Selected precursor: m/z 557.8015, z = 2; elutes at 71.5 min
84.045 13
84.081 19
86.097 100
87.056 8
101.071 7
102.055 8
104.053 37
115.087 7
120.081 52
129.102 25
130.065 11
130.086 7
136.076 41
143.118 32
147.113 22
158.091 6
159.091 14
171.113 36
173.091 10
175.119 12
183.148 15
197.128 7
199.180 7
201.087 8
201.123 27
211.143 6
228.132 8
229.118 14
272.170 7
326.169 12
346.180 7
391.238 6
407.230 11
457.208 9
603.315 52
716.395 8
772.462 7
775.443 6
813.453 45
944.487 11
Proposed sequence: AVMPLPDLMK 99%
Mods: none
Molecular formula: C50H87N11O13S2
Monoisotopic mass: 1113.5926 Da
Mass error: -3.7 ppm
Intensity explained: 67%
Backbone bonds with an ion: 6 of 9
From protein: Ribosomal RNA small subunit methyltransferase G (gidB, D8DYY6)
Residues: 118-127
Organism: Segatella baroniae
Neutral mass: 1113.588 Da
Annotated peaks:
86.10,imm. L/I
603.32,y5
813.45,y7
104.05,imm. M
171.11,b2
143.12,a2
201.12,internal DL-CO
129.10,y1-H2O
147.11,y1
84.08,imm. K-NH3
183.15,internal PL-CO
229.12,internal DL
326.17,internal LPD
944.49,y8
407.23,y7++
457.21,internal PDLM
716.40,y6
130.09,y1-NH3
211.14,internal PL
391.24,y3

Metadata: Material from Segatella baroniae B14 was analysed. Sample conditions: strain: B14; material: cells; medium: M2-B. The digest was prepared with trypsin. Peptides were fragmented with HCD and the spectra were recorded on Q Exactive HF.